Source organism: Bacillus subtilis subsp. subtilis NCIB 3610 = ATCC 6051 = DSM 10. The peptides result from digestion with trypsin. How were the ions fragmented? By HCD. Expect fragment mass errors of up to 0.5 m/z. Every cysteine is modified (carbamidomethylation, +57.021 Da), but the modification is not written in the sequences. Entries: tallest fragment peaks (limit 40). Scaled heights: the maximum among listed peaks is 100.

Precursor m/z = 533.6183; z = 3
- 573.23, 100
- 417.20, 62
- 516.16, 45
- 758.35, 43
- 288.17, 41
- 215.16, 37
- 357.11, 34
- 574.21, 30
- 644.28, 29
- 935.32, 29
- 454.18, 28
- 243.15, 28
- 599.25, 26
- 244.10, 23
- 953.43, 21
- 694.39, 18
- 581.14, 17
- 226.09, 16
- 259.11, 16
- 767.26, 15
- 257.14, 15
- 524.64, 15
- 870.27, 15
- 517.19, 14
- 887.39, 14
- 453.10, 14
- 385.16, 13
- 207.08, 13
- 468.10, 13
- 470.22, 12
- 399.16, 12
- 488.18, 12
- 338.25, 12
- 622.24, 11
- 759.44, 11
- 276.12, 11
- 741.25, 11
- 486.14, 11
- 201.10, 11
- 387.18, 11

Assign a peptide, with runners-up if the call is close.
ELLDQLENAGVEIR
Match confidence: 0.99

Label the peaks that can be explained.
215.16 a_2 | 243.15 b_2 | 288.17 y_2 | 399.16 y_3-H2O | 417.20 y_3 | 453.10 b_4-H2O | 516.16 y_4 | 517.19 y_4+i | 573.23 y_5 | 574.21 y_5+i | 581.14 b_5-H2O | 599.25 b_5 | 622.24 y_11^2 | 644.28 y_6 | 694.39 b_6-H2O | 758.35 y_7 | 759.44 y_7+i | 887.39 y_8

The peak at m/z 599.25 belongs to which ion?
m/z 599.25 = b_5; the first 5 residues (ELLDQ), charge 1+.

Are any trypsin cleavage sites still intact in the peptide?
No site was missed.

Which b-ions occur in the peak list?
b2 and b5.

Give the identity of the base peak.
The peak at m/z 573.23 belongs to y_5, i.e. the last 5 residues (GVEIR), charge 1+.